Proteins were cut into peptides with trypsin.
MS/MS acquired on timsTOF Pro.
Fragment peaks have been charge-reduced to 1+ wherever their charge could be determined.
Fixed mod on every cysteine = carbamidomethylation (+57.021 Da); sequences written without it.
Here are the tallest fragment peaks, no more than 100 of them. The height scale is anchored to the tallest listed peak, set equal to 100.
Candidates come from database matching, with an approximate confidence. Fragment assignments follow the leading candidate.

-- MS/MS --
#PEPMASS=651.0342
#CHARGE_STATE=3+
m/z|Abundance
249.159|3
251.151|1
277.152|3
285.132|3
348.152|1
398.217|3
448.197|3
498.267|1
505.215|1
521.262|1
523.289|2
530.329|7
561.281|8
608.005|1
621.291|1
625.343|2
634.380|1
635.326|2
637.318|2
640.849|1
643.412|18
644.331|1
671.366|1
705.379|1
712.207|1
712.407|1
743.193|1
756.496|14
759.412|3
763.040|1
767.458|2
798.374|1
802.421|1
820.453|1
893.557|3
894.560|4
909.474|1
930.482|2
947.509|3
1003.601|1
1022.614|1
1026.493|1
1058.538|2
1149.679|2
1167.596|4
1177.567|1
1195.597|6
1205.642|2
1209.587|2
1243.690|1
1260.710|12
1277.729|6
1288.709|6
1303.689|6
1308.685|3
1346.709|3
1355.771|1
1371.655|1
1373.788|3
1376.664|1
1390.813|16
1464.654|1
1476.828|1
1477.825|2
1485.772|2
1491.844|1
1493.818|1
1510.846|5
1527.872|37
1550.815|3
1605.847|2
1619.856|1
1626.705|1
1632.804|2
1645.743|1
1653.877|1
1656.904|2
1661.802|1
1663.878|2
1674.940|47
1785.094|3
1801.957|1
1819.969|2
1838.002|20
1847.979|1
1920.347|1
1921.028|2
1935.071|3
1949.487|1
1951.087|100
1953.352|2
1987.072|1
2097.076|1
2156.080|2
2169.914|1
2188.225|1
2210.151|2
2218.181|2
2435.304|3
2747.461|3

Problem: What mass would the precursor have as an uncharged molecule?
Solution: The neutral mass is 1950.081 Da, from (m/z − 1.00728) × 3.

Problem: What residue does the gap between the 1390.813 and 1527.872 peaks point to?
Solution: Measured gap 137.059 versus residue mass 137.059: a match to histidine (H).

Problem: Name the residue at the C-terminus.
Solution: That is arginine (R).

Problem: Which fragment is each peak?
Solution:
| m/z | ion |
|---|---|
| 1951.087 | precursor |
| 1674.940 | y13 |
| 1527.872 | y12 |
| 1838.002 | y14 |
| 643.412 | y5 |
| 1390.813 | y11 |
| 756.496 | y6 |
| 1260.710 | y10-NH3 |
| 561.281 | b4 |
| 530.329 | y4 |
| 1195.597 | b9 |
| 1277.729 | y10 |
| 1510.846 | y12-NH3 |
| 1167.596 | a9 |
| 398.217 | internal FHL |
| 1308.685 | b10 |
| 285.132 | internal FH |
| 249.159 | a2 |
| 893.557 | y7 |
| 1373.788 | y11-NH3 |
| 1550.815 | b12 |
| 277.152 | b2 |
| 448.197 | internal YFH |
| 930.482 | b7 |
| 1058.538 | b8 |
| 1149.679 | y9 |
| 1663.878 | b13 |
| 498.267 | internal LQQQ |
| 1003.601 | y8-H2O |
| 521.262 | b8-NH3²⁺ |
| 802.421 | b6 |
| 251.151 | internal HL |

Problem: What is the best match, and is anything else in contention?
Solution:
  LYFHLQQQHLIELIR	99%